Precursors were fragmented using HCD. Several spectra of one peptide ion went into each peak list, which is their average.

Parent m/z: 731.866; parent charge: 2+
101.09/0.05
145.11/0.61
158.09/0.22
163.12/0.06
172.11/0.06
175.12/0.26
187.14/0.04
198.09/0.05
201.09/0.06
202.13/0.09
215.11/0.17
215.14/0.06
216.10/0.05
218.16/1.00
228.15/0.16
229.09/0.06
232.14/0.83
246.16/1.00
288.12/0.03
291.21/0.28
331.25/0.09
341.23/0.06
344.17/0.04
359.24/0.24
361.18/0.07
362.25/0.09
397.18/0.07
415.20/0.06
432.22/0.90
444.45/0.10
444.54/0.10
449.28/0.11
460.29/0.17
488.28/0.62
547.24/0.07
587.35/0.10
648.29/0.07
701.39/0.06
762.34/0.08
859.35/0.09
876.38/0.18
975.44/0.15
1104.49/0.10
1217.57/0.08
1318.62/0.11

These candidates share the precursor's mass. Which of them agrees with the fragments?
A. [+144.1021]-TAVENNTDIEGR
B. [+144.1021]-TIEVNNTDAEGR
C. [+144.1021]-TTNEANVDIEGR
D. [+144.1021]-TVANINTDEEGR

B fits best.

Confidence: 99%
Labelled peaks: 175.12 y1 | 232.14 y2 | 361.18 y3 | 432.22 y4 | 547.24 y5 | 648.29 y6 | 762.34 y7 | 876.38 y8 | 975.44 y9 | 1104.49 y10 | 1217.57 y11 | 246.16 b1 | 359.24 b2 | 488.28 b3 | 587.35 b4 | 701.39 b5 | 158.09 y1-NH3 | 215.11 y2-NH3 | 415.20 y4-NH3 | 859.35 y8-NH3 | 341.23 b2-H2O | 218.16 a1 | 331.25 a2 | 460.29 a3 | 198.09 int. NT-H2O | 201.09 int. AE | 216.10 int. NT | 229.09 int. NN | 288.12 int. TDA | 145.11 cleaved tag